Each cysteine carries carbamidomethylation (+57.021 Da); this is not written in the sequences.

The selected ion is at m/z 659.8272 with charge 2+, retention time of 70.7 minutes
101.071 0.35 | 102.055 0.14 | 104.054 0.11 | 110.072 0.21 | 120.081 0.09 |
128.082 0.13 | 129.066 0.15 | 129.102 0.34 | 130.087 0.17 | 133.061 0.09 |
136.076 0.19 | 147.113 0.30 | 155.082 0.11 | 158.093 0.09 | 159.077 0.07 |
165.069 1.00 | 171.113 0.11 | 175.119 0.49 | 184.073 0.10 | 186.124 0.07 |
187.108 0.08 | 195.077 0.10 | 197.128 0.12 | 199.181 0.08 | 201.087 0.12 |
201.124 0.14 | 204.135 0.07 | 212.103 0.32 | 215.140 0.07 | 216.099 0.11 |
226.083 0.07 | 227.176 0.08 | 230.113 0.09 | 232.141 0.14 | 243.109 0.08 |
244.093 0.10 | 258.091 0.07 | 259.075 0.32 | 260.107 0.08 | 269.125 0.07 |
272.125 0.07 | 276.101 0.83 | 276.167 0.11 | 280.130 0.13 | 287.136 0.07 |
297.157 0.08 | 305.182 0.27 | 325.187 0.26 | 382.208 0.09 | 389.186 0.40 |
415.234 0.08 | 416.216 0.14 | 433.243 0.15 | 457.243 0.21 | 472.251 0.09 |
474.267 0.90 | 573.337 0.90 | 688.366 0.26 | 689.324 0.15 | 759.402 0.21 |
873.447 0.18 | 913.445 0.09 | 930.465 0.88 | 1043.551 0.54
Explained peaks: 175.119 is y1 +R | 276.167 is y2 +T | 474.267 is y4 +PT | 573.337 is y5 +V | 688.366 is y6 +D | 759.402 is y7 +A | 873.447 is y8 +N | 930.465 is y9 +G | 1043.551 is y10 +L | 276.101 is b2 +M[+15.9949]Q | 389.186 is b3 +L | 158.093 is y1-NH3 | 457.243 is y4-NH3 | 913.445 is y9-NH3 | 212.103 is b2-CH4SO | 258.091 is b2-H2O | 259.075 is b2-NH3 | 325.187 is b3-CH4SO | 382.208 is b4-CH4SO | 171.113 is internal LG | 197.128 is internal VP | 243.109 is internal GNA | 101.071 is imm(Q) | 104.054 is imm(M)
Best candidate: M[+15.9949]QLGNADVPTTR
ID confidence: almost certain
Other candidates: none
Modifications: oxidation on M1
Elemental formula: C53H91N17O20S
Explained intensity: 58%
Backbone bonds with an ion: 9 of 11
Source protein: Complex I-B14.7 (nduf-11, Q17512)
Location: 315-326
Protein's organism: Caenorhabditis elegans
Precursor neutral mass: 1317.640 Da
Order not fixed by the main ion series: M1-Q2, P9-T10

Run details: Organisms in this study: Caenorhabditis elegans and Homo sapiens. Proteins were cut into peptides with trypsin. Acquisition details: instrument Q Exactive HF, fragmentation HCD.